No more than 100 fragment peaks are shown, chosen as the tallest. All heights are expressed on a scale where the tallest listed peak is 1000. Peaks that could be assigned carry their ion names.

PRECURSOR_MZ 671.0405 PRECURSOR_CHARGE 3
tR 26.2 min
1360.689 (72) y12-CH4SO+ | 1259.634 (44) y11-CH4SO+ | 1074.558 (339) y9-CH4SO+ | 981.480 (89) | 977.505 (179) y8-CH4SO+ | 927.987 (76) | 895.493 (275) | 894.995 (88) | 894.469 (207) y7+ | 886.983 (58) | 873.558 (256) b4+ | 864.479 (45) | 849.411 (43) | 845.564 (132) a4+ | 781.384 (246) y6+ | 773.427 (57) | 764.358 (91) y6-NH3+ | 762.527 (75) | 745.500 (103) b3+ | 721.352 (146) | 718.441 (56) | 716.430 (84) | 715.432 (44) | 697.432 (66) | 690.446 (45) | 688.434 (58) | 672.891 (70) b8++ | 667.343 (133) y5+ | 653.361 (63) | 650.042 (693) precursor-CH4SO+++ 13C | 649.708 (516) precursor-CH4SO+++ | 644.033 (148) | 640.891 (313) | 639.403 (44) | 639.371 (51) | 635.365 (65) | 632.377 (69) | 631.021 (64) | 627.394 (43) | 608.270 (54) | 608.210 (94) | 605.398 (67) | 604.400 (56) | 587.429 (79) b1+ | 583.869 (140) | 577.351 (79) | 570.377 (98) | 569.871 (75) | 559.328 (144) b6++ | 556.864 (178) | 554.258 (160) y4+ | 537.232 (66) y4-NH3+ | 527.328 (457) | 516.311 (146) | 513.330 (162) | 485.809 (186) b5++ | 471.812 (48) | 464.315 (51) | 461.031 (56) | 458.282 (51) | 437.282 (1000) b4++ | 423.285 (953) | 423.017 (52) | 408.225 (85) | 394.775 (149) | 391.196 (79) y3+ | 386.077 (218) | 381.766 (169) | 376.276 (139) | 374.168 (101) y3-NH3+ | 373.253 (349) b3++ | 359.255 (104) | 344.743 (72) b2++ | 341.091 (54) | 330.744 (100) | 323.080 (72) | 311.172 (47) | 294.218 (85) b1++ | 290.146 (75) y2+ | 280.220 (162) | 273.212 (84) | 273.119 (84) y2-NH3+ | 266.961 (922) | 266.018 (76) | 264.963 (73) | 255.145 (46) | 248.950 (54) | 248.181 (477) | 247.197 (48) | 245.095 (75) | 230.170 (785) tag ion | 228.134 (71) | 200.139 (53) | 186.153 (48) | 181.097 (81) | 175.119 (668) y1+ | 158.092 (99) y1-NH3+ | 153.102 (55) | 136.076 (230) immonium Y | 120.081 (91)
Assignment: [+229.1629]-K[+229.1629]TGQPM[+15.9949]INLYTDR
Est. probability: 0.99
Other possibilities: none in contention
PTMs: a TMT 6/10/11-plex tag on the N-terminus, a TMT 6/10/11-plex tag on K1 and oxidation on M6
Chemical formula: C82[13C]8H149N21[15N]2O26S
Precursor mass error: +1.1 ppm
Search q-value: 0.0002
Precursor neutral mass: 2010.100 Da
Residues whose order the peaks leave open: none

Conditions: This one is from Rattus norvegicus. Proteolysis was carried out with trypsin. Note that the data were acquired on Orbitrap Fusion with HCD fragmentation.